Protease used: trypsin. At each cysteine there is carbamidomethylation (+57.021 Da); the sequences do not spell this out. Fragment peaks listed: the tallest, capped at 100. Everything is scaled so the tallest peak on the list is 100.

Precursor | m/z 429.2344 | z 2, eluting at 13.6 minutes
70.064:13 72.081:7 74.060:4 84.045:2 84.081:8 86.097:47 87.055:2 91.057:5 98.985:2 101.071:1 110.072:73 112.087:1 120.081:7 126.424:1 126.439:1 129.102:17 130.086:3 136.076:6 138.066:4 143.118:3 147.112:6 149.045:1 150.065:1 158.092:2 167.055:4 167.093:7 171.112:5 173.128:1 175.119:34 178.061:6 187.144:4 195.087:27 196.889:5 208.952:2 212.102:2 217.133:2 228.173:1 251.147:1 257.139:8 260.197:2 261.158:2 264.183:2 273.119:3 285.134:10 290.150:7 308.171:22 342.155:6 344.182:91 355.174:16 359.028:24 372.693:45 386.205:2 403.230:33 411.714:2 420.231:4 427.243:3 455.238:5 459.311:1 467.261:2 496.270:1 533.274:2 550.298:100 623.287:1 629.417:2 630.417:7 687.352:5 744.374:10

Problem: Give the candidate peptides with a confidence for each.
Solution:
1. LGHFIDR - very strong

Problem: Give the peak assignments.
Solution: {"86.097": "immonium L/I", "110.072": "immonium H", "112.087": "immonium R-NH3", "120.081": "immonium F", "143.118": "a2", "158.092": "y1-NH3", "167.093": "internal-GH-CO", "171.112": "b2", "175.119": "y1", "195.087": "internal-GH", "257.139": "internal-HF-CO", "261.158": "internal-FI", "273.119": "y2-NH3", "285.134": "internal-HF", "308.171": "b3", "342.155": "internal-GHF", "344.182": "y5++", "372.693": "y6++", "386.205": "y3-NH3", "403.230": "y3", "420.231": "p-H2O++", "427.243": "a4", "455.238": "b4", "533.274": "y4-NH3", "550.298": "y4", "687.352": "y5", "744.374": "y6"}

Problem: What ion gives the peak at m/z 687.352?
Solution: Assignment for m/z 687.352: y5, i.e. the last 5 residues (HFIDR), charge 1+.